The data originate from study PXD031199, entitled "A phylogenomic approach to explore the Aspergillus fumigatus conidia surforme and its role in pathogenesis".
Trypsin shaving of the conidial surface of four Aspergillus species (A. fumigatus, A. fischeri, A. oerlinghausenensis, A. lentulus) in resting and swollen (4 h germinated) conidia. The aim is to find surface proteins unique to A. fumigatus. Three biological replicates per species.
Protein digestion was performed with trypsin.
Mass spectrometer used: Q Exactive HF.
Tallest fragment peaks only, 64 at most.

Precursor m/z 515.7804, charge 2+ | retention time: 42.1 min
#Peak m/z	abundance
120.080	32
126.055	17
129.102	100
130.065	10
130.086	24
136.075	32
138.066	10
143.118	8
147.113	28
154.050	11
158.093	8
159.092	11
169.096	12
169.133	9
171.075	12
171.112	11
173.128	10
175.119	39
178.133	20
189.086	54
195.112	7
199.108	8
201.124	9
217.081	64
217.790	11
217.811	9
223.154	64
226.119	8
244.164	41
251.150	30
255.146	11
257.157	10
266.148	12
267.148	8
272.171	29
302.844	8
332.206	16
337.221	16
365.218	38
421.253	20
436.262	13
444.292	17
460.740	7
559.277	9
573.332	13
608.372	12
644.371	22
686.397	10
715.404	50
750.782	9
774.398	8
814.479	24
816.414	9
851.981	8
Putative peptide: SEVAAELGVR
Estimated probability: 90%
Alternatives: SEVAQELVR [10%]
More than one sequence is compatible with the scan.
Chemical formula: C43H75N13O16
Calculated mass: 1029.5455 Da
Mass error: +0.8 ppm
Explained intensity: 28%
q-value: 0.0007
Assigned peaks (best match):
y1: 175.119
y4: 444.292
y5: 573.332
y6: 644.371
y7: 715.404
y8: 814.479
b2: 217.081
y1-NH3: 158.093
y2-NH3: 257.157
a2: 189.086